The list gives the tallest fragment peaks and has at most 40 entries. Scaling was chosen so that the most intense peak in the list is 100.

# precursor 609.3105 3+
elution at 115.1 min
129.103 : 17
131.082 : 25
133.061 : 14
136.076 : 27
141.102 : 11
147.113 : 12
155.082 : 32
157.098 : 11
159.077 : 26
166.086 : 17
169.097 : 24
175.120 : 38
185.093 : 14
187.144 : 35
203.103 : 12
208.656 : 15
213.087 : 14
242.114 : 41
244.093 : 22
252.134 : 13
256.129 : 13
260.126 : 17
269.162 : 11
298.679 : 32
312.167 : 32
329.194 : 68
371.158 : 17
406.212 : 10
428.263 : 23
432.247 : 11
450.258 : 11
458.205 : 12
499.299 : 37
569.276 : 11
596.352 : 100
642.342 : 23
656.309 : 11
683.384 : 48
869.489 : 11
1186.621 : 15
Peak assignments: 131.082 [a2], 136.076 [imm. Y], 141.102 [int PA-CO], 155.082 [int PG], 157.098 [int SP-CO], 159.077 [b2], 169.097 [int PA], 175.120 [y1], 185.093 [int SP], 242.114 [b3-H2O], 252.134 [int PGP], 256.129 [int SPA], 260.126 [b3], 298.679 [y6^2], 312.167 [y3-NH3], 329.194 [y3], 371.158 [b4-H2O], 406.212 [int PGPPG], 428.263 [y4], 499.299 [y5], 569.276 [int PGPPGY], 596.352 [y6], 642.342 [y13^2], 683.384 [y7], 869.489 [y9], 1186.621 [y12]
Match: SATEPGPPGYSVSPAVPGR
Est. probability: 0.99
PTMs: none; Explained intensity: 77%; Bond coverage: 11 of 18; Species: Felis catus; Residues the ladder does not order: S1-A2, E4-G6, P8-Y10, S11-V12, P17-G18

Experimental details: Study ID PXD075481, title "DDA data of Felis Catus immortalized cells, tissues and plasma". This one is from Felis catus. Recorded for this sample: material: brain tissue; health: healthy. Digestion of the proteins employed trypsin. Run on Q Exactive HF, fragmented with HCD.